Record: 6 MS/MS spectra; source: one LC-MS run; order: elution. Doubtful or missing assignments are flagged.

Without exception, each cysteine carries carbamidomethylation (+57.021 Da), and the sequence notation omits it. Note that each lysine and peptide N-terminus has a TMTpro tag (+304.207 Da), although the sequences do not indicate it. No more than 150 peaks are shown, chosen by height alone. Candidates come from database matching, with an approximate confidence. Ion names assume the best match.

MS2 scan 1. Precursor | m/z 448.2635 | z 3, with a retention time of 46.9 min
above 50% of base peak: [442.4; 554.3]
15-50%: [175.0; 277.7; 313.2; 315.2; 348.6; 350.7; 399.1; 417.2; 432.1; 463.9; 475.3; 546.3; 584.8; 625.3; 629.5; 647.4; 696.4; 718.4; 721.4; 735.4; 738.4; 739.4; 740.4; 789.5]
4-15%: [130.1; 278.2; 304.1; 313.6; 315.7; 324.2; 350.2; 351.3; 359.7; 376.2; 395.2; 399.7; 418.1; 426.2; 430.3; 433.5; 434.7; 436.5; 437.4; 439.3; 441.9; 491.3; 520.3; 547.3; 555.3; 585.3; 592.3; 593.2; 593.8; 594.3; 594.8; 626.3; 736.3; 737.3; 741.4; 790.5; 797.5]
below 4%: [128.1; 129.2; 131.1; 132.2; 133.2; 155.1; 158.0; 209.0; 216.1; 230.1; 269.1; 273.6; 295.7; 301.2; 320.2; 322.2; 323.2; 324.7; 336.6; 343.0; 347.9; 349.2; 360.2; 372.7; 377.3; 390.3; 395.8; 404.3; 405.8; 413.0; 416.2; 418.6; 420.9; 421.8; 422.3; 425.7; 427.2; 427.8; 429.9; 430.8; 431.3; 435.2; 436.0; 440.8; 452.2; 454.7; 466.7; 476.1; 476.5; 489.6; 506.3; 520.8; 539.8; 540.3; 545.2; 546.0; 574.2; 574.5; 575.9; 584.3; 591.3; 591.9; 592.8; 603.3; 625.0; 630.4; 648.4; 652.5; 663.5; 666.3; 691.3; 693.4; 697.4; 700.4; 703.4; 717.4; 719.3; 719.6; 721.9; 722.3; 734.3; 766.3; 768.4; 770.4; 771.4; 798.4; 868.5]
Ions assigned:
- y1, 175.0
- y2, 304.1
- y3, 417.2
- y4, 554.3
- y4++, 277.7
- y5, 625.3
- y5++, 313.2
- y6, 696.4
- y6++, 348.6
- y7, 797.5
- y7++, 399.1
- y8, 868.5
- b1, 376.2
- b3, 546.3
- b4, 647.4
- b5, 718.4
- b6, 789.5
- b7++, 463.9
- b8++, 520.3
- b9++, 584.8
- b4-H2O, 629.5
- b5-H2O++, 350.7
- b2 or y9-H2O++, 475.3
- precursor-H2O+++, 442.4
- b1 isotope, 377.3
- y3 isotope, 418.1
- b3 isotope, 547.3
- y4 isotope, 555.3
- y5 isotope, 626.3
- b4-H2O isotope, 630.4
- b4 isotope, 648.4
- y6 isotope, 697.4
- b5 isotope, 719.3
- b6 isotope, 790.5
- y7 isotope, 798.4
ID: AVATAAHLER
ID confidence: secure
Precursor mass error: -0.2 ppm
Matched intensity: 57%
Cleavages seen: 9 of 9
Neutral mass: 1341.769 Da

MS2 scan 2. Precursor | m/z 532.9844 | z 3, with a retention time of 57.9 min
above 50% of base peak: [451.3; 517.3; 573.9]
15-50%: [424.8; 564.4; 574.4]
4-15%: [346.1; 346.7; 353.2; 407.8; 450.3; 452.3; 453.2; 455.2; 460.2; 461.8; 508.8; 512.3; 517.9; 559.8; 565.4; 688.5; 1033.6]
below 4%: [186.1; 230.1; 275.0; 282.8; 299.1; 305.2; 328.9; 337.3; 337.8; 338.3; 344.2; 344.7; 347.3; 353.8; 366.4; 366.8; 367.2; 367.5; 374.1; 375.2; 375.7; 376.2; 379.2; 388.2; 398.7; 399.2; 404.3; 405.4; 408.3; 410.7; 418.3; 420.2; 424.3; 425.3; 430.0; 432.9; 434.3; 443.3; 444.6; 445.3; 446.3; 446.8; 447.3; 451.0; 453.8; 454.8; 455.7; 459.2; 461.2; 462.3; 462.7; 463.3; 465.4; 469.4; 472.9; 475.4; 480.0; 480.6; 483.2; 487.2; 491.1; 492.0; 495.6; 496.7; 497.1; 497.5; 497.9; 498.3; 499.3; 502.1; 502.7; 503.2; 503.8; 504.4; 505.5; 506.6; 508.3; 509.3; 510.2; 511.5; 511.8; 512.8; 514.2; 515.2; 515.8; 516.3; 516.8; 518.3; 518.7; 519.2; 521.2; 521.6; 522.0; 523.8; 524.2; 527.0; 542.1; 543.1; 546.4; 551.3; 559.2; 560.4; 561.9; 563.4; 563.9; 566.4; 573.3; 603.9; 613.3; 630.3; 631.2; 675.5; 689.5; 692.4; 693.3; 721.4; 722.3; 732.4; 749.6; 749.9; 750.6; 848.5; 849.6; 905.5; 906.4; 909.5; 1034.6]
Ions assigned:
- y1, 451.3
- y2, 564.4
- y3, 692.4
- y5++, 455.2
- y6++, 512.3
- b1, 404.3
- b2, 475.4
- b3, 574.4
- b4, 688.5
- b5, 848.5
- b5++, 424.8
- b6, 905.5
- b7, 1033.6
- b7++, 517.3
- b8++, 573.9
- b7-H2O++, 508.3
- b1 isotope, 405.4
- y1 isotope, 452.3
- y2 isotope, 565.4
- b4 isotope, 689.5
- y3 isotope, 693.3
- b5 isotope, 849.6
- b6 isotope, 906.4
- b7 isotope, 1034.6
ID: VAVNCGQIK
ID confidence: secure
Precursor mass error: -0.0 ppm
Matched intensity: 68%
Cleavages seen: 8 of 8
Neutral mass: 1595.931 Da

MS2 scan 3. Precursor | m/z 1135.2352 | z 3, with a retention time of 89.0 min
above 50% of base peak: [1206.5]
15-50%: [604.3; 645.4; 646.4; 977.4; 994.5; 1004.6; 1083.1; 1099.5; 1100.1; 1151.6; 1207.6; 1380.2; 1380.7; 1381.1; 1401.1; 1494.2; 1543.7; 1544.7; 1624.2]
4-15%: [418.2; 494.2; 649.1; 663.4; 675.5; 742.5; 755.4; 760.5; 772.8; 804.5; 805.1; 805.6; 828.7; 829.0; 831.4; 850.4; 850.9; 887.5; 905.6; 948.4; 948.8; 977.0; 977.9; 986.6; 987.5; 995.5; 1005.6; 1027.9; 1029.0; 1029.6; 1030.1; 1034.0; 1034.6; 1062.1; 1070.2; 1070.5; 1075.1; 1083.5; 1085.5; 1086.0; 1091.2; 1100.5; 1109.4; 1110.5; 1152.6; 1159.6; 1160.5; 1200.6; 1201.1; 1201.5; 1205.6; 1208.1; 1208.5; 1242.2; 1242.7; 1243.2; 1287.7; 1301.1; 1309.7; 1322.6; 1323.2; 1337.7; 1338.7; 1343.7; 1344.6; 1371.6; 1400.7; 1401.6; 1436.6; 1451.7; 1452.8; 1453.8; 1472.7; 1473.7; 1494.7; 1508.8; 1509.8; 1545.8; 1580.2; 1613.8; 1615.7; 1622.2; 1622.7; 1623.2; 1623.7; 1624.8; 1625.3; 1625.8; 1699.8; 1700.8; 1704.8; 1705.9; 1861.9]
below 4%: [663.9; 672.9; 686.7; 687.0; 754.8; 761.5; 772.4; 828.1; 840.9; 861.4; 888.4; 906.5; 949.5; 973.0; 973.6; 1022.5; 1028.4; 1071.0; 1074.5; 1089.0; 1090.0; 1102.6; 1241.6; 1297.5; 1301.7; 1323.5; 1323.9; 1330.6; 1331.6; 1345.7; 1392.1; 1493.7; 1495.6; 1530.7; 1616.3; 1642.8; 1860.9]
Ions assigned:
- y7, 645.4
- y8, 760.5
- y9, 831.4
- y10, 994.5
- y12, 1206.5
- y13, 1343.7
- y14, 1472.7
- y15, 1543.7
- y15++, 772.4
- y16, 1642.8
- y17, 1699.8
- y17++, 850.4
- y19++, 948.8
- y20++, 977.0
- y21++, 1034.0
- y23++, 1200.6
- y27++, 1401.1
- y29++, 1494.2
- b1, 418.2
- b3, 604.3
- b4, 675.5
- b5, 804.5
- b6, 905.6
- b7, 1004.6
- b8, 1151.6
- b9, 1337.7
- b10, 1451.7
- b11, 1508.8
- b13, 1704.8
- b15, 1860.9
- b18++, 1100.1
- b20++, 1205.6
- b23++, 1380.2
- b26++, 1494.7
- y16-H2O, 1624.8
- b6-H2O, 887.5
- b7-H2O, 986.6
- y7 isotope, 646.4
- y8 isotope, 761.5
- b6-H2O isotope, 888.4
- b6 isotope, 906.5
- b7-H2O isotope, 987.5
- y10 isotope, 995.5
- b7 isotope, 1005.6
- b8 isotope, 1152.6
- y12 isotope, 1207.6
- b9 isotope, 1338.7
- y13 isotope, 1344.6
- b10 isotope, 1452.8
- y14 isotope, 1473.7
- b11 isotope, 1509.8
- y15 isotope, 1544.7
- y17 isotope, 1700.8
- b13 isotope, 1705.9
- b15 isotope, 1861.9
ID: IADAETVFWNGPVGVAEHPDYAN[Deamidated]GTAAVAR
ID confidence: secure
Precursor mass error: +1.0 ppm
Matched intensity: 54%
Cleavages seen: 21 of 29
Neutral mass: 3402.684 Da

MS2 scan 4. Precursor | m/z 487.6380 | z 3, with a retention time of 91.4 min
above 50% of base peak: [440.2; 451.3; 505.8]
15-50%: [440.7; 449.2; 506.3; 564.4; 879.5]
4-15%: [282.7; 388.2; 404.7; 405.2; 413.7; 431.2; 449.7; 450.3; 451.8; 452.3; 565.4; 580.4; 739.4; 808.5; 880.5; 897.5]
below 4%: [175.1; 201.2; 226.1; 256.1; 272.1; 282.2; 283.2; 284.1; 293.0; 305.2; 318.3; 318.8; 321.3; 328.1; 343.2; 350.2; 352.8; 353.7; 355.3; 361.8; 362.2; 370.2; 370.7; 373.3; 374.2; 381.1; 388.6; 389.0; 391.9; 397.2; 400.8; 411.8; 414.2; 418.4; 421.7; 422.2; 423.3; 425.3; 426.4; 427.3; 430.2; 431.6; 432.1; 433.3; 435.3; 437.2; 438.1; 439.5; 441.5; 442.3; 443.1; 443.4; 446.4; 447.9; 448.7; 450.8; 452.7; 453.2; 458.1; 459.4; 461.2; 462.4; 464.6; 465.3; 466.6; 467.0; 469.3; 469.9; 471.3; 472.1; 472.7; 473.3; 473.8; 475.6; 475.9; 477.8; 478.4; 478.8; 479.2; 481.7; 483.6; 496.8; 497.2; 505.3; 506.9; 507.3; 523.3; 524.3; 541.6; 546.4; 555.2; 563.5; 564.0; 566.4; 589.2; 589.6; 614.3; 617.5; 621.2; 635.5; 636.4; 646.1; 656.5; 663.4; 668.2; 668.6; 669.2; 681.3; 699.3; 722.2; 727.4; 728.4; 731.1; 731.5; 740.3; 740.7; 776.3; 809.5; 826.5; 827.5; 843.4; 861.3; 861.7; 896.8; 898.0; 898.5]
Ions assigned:
- y1, 451.3
- y2, 564.4
- y2++, 282.7
- b4, 739.4
- b4++, 370.2
- b5, 826.5
- b5++, 413.7
- b6, 897.5
- b6++, 449.2
- b7++, 505.8
- y2-H2O, 546.4
- b5-H2O, 808.5
- b6-H2O, 879.5
- b6-H2O++, 440.2
- y2 isotope, 565.4
- b4 isotope, 740.3
- b5-H2O isotope, 809.5
- b5 isotope, 827.5
- b6-H2O isotope, 880.5
ID: GYTLSAIK
ID confidence: favoured
Runners-up: GYTLASIK, outside chance
The peaks leave doubt about the order of one residue pair.
Neutral mass: 1459.892 Da

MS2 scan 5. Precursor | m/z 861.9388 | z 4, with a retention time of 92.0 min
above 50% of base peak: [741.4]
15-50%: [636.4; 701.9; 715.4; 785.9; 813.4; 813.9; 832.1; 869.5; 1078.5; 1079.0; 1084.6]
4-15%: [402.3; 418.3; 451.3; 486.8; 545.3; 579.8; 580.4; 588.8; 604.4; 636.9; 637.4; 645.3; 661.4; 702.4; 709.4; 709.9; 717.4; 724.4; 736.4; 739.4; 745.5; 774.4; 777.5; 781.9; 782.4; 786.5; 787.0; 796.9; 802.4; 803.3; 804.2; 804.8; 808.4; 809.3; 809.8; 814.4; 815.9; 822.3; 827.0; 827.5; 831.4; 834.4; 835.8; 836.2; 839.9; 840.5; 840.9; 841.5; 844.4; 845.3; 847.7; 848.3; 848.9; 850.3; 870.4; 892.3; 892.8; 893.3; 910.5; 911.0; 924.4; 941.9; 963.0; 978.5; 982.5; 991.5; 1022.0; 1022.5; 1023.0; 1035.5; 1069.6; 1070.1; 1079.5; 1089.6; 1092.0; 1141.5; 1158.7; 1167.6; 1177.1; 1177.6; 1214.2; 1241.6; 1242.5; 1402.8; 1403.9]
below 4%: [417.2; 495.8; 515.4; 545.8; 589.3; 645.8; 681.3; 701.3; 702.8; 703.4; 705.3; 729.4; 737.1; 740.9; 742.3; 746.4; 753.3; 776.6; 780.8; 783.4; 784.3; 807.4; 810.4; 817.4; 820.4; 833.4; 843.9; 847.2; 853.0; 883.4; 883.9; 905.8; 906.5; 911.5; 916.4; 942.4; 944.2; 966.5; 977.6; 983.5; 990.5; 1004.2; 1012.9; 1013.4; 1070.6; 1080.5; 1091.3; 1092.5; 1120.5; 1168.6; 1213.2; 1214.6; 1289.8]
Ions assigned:
- y3, 417.2
- y4, 580.4
- y5, 681.3
- y6, 782.4
- y7, 869.5
- y8, 982.5
- y9, 1069.6
- y11, 1241.6
- y15++, 813.9
- y17++, 892.8
- y19++, 1022.0
- y20++, 1078.5
- b3, 604.4
- b7, 990.5
- b8, 1089.6
- b10, 1289.8
- b11, 1402.8
- b15++, 910.5
- y6 isotope, 783.4
- y7 isotope, 870.4
- y8 isotope, 983.5
- y11 isotope, 1242.5
- b11 isotope, 1403.9
ID: EAVLGSEVSLICVGTPSEAN[Deamidated]GSLSTTYLER
ID confidence: probable
Precursor mass error: -1.2 ppm
Matched intensity: 19%
Cleavages seen: 15 of 29
Neutral mass: 3443.726 Da

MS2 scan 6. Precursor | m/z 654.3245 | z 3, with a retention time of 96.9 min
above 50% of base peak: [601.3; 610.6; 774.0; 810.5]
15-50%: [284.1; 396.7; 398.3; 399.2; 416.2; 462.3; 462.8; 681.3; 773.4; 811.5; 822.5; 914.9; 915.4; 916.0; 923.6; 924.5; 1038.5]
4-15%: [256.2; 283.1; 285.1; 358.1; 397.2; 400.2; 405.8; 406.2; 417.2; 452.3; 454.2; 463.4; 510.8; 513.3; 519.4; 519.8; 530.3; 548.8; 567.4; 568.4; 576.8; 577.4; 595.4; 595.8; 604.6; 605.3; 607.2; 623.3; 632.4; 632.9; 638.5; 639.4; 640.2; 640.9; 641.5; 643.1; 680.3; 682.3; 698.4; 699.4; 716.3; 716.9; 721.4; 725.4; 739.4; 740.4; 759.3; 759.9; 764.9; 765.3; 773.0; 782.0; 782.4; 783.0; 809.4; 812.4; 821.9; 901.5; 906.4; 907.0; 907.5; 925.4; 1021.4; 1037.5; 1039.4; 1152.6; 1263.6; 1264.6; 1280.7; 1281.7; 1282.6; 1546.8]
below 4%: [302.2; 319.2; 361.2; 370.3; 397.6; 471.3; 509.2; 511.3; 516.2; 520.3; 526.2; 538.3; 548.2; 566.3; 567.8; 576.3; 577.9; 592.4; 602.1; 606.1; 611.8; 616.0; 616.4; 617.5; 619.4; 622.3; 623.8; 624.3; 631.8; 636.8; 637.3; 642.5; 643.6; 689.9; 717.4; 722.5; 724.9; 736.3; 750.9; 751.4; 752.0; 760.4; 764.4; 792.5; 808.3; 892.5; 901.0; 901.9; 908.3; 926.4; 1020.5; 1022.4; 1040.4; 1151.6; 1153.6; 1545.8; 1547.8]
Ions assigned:
- y2, 319.2
- y3, 416.2
- y4, 530.3
- y5, 601.3
- y6, 698.4
- y7, 809.4
- y8, 924.5
- y9, 1038.5
- y10, 1151.6
- b1, 452.3
- b2, 638.5
- b3, 739.4
- b4, 810.5
- b5, 923.6
- b5++, 462.3
- b6, 1037.5
- b7, 1152.6
- b7++, 576.8
- b8, 1263.6
- b10++, 716.9
- b11, 1545.8
- b11++, 773.4
- b12++, 821.9
- b13++, 915.4
- y2-NH3, 302.2
- y3-H2O, 398.3
- y3-NH3, 399.2
- b3-H2O, 721.4
- y6-NH3 or b9++, 681.3
- y3-NH3 isotope, 400.2
- y3 isotope, 417.2
- y5 isotope, 602.1
- b3-H2O isotope, 722.5
- b3 isotope, 740.4
- b4 isotope, 811.5
- y8 isotope, 925.4
- y9 isotope, 1039.4
- b7 isotope, 1153.6
- b8 isotope, 1264.6
ID: FWTAINDQ[Ammonia-loss]PANPWN
ID confidence: favoured
Neutral mass: 1959.952 Da

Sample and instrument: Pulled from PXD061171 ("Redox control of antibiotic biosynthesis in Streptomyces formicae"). This sample is of Streptomyces formicae origin. Recorded for this sample: material: whole-cell biomass; medium: SFM agar; time: 5 days growth. Enzymatic digestion was performed using trypsin. Data were collected with CID fragmentation on Orbitrap Eclipse. Expect fragment mass errors of up to 0.5 m/z.